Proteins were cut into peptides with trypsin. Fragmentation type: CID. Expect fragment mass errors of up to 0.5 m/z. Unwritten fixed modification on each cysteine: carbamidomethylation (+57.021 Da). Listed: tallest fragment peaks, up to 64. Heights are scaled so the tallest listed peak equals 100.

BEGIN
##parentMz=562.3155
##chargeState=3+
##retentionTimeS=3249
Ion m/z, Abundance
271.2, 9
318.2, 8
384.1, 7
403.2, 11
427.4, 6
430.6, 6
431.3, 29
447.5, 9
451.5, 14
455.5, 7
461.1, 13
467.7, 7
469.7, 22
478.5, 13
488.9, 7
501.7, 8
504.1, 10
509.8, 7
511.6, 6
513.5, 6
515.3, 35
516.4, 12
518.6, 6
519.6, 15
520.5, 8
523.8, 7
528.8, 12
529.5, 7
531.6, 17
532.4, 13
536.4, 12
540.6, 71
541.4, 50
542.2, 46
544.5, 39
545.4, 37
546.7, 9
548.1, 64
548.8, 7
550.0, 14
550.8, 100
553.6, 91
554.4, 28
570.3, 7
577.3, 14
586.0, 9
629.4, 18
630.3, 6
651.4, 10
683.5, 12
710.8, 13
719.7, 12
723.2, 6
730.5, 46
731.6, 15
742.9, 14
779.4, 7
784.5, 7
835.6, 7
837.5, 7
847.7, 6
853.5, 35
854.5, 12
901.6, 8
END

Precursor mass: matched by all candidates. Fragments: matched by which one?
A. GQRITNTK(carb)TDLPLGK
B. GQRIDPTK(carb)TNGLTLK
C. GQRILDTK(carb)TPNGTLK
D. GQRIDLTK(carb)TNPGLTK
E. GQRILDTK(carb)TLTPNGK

D (GQRIDLTK(carb)TNPGLTK).

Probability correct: 90%
Fragment assignments: {"y7": 730.5, "y5": 515.3, "y6": 629.4, "y7+i": 731.6, "y8^2": 451.5, "b8^2": 478.5, "b6": 683.5, "b9^2": 528.8, "y5+i": 516.4, "b13^2": 719.7, "b10^2": 586.0, "y9^2": 501.7, "y8": 901.6, "b4": 455.5, "b7": 784.5, "b5": 570.3, "y6+i": 630.3}